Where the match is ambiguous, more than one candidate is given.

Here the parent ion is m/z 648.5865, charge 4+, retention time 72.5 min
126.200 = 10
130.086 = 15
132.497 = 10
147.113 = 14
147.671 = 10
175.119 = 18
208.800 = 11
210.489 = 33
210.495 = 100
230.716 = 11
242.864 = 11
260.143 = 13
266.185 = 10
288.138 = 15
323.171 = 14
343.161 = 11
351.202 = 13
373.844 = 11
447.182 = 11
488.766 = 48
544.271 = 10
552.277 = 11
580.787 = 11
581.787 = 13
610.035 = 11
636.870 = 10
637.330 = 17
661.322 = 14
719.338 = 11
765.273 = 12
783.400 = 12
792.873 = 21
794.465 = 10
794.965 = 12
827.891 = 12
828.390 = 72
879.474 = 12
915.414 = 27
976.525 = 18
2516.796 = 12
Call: QHFHIM[Oxidation]PPVGLLNDPNGVIYWK
Estimated confidence: very likely, 90%
Mods: oxidation on M6; Elemental formula: C122H179N31O30S; Monoisotopic mass: 2590.3155 Da; Precursor error: +0.5 ppm; Share of listed intensity explained: 24%; Bond coverage: 6 of 21; Protein match: Sucrose-6-phosphate hydrolase (sacA, P07819)
Ions assigned:
y1	147.11
y7	879.47
y8	976.53
y8^2	488.77
b9^2	552.28
b10^2	580.79
b11^2	637.33
y1-17	130.09
int(LND)	343.16
int(PPVG)	351.20

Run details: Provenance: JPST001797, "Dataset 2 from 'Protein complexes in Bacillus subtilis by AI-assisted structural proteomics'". The sample analysed here came from Bacillus subtilis subsp. subtilis str. 168. Sample conditions: strain: 168; material: cell debris (insoluble fraction); treatment: in-cell crosslinking with DSSO; fraction: SCX 14. Protease for the digest: trypsin. MS used: Q Exactive HF.